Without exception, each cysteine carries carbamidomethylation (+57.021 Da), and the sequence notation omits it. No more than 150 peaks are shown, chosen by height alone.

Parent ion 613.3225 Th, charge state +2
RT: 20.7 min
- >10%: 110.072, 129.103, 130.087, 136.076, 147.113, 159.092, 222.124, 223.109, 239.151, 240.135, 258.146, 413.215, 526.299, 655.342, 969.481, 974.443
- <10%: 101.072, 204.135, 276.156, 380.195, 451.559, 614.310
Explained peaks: y1 +K 147.11 | y2 +E 276.16 | y3 +H 413.22 | y4 +L 526.30 | y5 +E 655.34 | y7 +WQ 969.48 | y1-H2O 129.10 | y1-NH3 130.09 | y2-H2O 258.15 | b2-H2O 239.15 | b2-NH3 240.14 | a1 101.07 | int(ELH) 380.20 | immonium H 110.07 | immonium W 159.09
Candidate: QKWQELHEK (prob. 99%)
Theoretical neutral mass: 1224.6251 Da
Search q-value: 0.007
Organism: Equus caballus
Measured neutral mass: 1224.630 Da
Stretches of unproven order: Q1-K2, W3-Q4

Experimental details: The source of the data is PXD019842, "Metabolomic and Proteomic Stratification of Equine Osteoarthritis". The sample was sourced from Equus caballus. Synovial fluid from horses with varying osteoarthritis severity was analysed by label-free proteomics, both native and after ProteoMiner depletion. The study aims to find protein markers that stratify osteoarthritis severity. Sample details: material: synovial fluid; extract: native (no depletion). Digested with trypsin. The mass spectrometer used for acquisition was Q Exactive.